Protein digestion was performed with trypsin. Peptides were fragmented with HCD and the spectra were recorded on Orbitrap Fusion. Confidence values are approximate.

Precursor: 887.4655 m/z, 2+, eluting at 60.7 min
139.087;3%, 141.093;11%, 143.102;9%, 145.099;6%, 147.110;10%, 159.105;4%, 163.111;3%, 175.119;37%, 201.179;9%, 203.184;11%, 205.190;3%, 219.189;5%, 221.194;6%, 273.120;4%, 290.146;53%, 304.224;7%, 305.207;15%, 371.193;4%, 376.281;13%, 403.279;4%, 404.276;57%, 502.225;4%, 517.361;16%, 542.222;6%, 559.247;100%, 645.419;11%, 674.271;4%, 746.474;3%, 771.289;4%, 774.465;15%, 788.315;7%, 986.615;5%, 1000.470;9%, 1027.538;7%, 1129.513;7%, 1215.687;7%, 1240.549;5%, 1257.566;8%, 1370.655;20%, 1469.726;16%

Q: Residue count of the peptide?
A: It contains 13 residues.

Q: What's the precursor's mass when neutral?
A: By the relation M = (m/z − 1.00728) × 2, M is 1772.916 Da.

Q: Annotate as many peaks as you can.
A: 175.119 [y1], 290.146 [y2], 502.225 [y4], 559.247 [y5], 674.271 [y6], 788.315 [y7], 1000.470 [y9], 1129.513 [y10], 1257.566 [y11], 1370.655 [y12], 404.276 [b1], 517.361 [b2], 645.419 [b3], 774.465 [b4], 986.615 [b6], 1215.687 [b8], 273.120 [y2-17], 542.222 [y5-17], 771.289 [y7-17], 1240.549 [y11-17], 376.281 [a1], 746.474 [a4], 371.193 [int LQE]

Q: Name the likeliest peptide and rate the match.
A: [+304.2054]-VLQELVNDGPDDR (99%)

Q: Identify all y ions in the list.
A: y1, y2, y4, y5, y6, y7, y9, y10, y11 and y12.

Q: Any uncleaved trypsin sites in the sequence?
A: None.

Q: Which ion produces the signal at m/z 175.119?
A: The peak at m/z 175.119 is the ion y1, which here means the last residue (R), charge 1+.

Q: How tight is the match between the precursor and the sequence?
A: m/z (calc) = 887.4678; error = -2.6 ppm.